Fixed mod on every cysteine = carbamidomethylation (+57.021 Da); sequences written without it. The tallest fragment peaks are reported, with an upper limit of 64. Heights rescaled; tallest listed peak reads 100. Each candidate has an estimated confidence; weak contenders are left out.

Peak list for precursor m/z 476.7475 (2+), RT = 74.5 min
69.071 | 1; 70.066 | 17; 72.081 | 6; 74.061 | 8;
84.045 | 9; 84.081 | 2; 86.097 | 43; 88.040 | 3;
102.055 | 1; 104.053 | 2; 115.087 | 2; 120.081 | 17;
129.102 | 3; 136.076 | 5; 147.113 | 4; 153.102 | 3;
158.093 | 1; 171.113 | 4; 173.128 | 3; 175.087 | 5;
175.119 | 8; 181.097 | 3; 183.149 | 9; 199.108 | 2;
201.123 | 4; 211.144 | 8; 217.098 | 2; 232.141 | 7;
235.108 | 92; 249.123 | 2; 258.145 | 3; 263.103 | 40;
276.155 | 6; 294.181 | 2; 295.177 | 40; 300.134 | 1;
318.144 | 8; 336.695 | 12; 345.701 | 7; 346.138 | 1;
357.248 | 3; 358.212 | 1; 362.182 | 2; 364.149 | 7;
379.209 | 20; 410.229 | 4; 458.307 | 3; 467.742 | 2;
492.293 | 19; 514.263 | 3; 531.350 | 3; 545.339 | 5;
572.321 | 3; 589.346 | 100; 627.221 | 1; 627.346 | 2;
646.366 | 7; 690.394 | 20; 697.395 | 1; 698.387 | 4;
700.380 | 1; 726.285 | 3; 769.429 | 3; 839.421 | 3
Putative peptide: DFTPLFGR (prob. 65%) / DFTPIFGR (prob. 35%)
The sequence fits with Ile and with Leu.
Assigned peaks under the best match: 589.346 y5, 235.108 a2, 86.097 L/I immonium, 263.103 b2, 295.177 y5^2, 690.394 y6, 379.209 y3, 492.293 y4, 120.081 F immonium, 70.066 P immonium, 336.695 y6-18^2, 183.149 int(PL-28), 74.061 T immonium, 211.144 int(PL), 175.119 y1, 345.701 y6^2, 364.149 b3, 232.141 y2, 410.229 y7-18^2, 171.113 int(TP-28), 181.097 int(TP-18), 88.040 a1, 572.321 y5-17, 362.182 y3-17, 467.742 p-18^2, 249.123 int(FT), 199.108 int(TP), 346.138 b3-18, 158.093 y1-17, 358.212 int(PLF)

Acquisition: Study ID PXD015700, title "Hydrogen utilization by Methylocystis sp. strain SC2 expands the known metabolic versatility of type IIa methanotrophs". The sample under study is from Methylocystis hydrogenophila. Conditions of this sample: strain: SC2; material: cells. Cleaved with trypsin. Acquisition was done on Q Exactive.